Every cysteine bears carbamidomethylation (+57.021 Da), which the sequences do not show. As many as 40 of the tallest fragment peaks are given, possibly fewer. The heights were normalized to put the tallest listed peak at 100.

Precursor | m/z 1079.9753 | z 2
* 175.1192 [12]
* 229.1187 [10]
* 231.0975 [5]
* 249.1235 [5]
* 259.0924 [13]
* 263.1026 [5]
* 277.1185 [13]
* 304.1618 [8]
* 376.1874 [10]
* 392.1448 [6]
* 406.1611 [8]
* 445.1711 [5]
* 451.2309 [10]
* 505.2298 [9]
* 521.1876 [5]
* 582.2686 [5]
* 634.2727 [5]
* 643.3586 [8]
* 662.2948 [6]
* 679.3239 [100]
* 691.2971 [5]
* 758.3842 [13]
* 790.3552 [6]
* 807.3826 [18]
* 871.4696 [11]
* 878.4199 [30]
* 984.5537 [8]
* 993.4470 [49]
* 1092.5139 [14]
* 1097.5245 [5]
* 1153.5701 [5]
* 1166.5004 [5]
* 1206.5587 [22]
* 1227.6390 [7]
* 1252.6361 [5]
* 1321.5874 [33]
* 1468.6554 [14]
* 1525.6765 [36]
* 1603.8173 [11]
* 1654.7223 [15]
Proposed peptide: LDFEEGFDNVDAQPMFER (0.99)
Chemical formula: C95H135N23O33S | Error: +2.2 ppm | Intensity explained: 86% | Cleavages seen: 16 of 17 | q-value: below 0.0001 | Protein: Bifunctional protein HldE (hldE, Q7N0C3) | Residues: 119-136
Assigned peaks: 175.1192: y1, 304.1618: y2, 451.2309: y3, 582.2686: y4, 679.3239: y5, 807.3826: y6, 878.4199: y7, 993.4470: y8, 1092.5139: y9, 1206.5587: y10, 1321.5874: y11, 1468.6554: y12, 1525.6765: y13, 1654.7223: y14, 229.1187: b2, 376.1874: b3, 505.2298: b4, 634.2727: b5, 691.2971: b6, 1166.5004: b10, 662.2948: y5-NH3, 790.3552: y6-NH3, 231.0975: internal EE-CO, 249.1235: internal FE-CO, 259.0924: internal EE, 263.1026: internal DF, 277.1185: internal FE, 392.1448: internal DFE, 406.1611: internal FEE, 521.1876: internal DFEE

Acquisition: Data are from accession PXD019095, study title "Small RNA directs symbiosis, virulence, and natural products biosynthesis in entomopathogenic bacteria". The sample was sourced from Photorhabdus laumondii. Digested with trypsin. The peptides were measured on Q Exactive.